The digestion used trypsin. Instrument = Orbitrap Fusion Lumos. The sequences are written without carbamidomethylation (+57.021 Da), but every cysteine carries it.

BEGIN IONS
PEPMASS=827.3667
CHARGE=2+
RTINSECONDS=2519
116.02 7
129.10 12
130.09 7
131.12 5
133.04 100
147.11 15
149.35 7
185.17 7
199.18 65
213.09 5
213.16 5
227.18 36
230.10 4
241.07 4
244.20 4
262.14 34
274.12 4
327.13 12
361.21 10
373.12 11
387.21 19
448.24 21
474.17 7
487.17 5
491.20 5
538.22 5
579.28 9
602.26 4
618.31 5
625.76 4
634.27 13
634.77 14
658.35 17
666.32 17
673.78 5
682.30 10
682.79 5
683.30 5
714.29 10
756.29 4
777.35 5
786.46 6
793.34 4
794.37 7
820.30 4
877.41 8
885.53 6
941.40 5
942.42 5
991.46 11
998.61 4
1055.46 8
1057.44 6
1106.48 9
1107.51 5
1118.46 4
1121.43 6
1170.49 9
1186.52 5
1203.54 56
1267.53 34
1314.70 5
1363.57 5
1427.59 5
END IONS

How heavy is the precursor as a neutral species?
Neutral mass = 2 × (m/z − 1.00728) = 1652.719 Da.

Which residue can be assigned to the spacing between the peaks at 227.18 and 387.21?
Gap: 160.03 | Match: cysteine (C) with carbamidomethylation | Residue mass: 160.03

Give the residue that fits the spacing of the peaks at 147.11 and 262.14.
The match is aspartate (D): gap 115.03, residue mass 115.03.

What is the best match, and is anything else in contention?
#1 LLCPDNM[Oxidation]QSMSVDK, probability 99%

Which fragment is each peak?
[(129.10, "y1-H2O+"), (130.09, "y1-NH3+"), (133.04, "Imm-C(cam)"), (147.11, "y1+"), (199.18, "a2+"), (213.09, "internal-PD"), (227.18, "b2+"), (262.14, "y2+"), (274.12, "internal-LC"), (327.13, "internal-PDN"), (361.21, "y3+"), (373.12, "internal-CPD"), (387.21, "b3+"), (448.24, "y4+"), (474.17, "internal-PDNM[Oxidation]"), (579.28, "y5+"), (625.76, "y11-NH3++"), (634.27, "y11++"), (634.77, "y11++ iso1"), (666.32, "y6+"), (714.29, "y12++"), (777.35, "y7-NH3+"), (794.37, "y7+"), (877.41, "y8-CH4SO+"), (941.40, "y8+"), (991.46, "y9-CH4SO+"), (1055.46, "y9+"), (1057.44, "b9-H2O+"), (1106.48, "y10-CH4SO+"), (1170.49, "y10+"), (1203.54, "y11-CH4SO+"), (1267.53, "y11+"), (1363.57, "y12-CH4SO+")]

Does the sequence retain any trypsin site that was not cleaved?
Zero.

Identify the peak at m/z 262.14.
m/z 262.14: y2+, the last 2 residues (DK), charge 1+.

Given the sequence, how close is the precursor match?
Compared with the calculated m/z (827.3677), the error amounts to -1.2 ppm.